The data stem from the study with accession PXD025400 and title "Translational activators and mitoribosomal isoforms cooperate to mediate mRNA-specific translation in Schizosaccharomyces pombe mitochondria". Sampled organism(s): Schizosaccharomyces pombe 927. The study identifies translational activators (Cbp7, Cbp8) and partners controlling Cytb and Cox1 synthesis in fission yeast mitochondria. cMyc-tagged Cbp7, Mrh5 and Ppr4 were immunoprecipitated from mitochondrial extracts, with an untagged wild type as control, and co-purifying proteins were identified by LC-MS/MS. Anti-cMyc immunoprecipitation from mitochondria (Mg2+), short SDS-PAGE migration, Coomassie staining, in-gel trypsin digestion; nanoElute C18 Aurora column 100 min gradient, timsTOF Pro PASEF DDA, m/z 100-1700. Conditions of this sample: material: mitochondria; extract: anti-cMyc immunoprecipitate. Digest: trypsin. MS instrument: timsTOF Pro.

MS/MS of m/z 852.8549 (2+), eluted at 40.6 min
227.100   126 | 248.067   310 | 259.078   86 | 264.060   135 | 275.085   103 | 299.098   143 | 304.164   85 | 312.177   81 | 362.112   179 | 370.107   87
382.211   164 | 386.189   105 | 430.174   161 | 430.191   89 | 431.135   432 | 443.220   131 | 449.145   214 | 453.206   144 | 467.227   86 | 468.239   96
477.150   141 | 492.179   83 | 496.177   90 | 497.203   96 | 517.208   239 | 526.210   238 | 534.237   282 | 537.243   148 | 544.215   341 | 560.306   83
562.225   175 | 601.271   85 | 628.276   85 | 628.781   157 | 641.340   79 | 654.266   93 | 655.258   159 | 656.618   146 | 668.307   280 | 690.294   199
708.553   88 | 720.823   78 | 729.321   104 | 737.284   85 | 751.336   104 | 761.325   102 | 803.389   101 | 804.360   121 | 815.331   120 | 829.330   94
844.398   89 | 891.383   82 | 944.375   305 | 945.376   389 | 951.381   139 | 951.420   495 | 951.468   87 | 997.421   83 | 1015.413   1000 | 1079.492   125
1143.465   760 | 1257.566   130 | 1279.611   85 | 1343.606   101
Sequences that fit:
  SC[Carbamidomethyl]NSLQAEM[Oxidation]NSYER [0.99]
Modifications: carbamidomethylation on C2 and oxidation on M9
Monoisotopic mass: 1703.6879 Da
Mass error: +4.3 ppm
Source protein: ATP-binding cassette transporter abc4 (abc4, Q9P7V2)
Organism: Schizosaccharomyces pombe
Precursor neutral mass: 1703.695 Da
Assigned peaks:
mz,ion
248.067,b2
304.164,y2
362.112,b3
431.135,b4-18
449.145,b4
467.227,y3
534.237,a5
544.215,b5-18
562.225,b5
628.781,y10^2+
668.307,y5
690.294,b6
729.321,y12^2+
751.336,y6-64
761.325,b7
815.331,y6
944.375,y7
951.420,y8-64
997.421,y8-18
1015.413,y8
1143.465,y9
1343.606,y11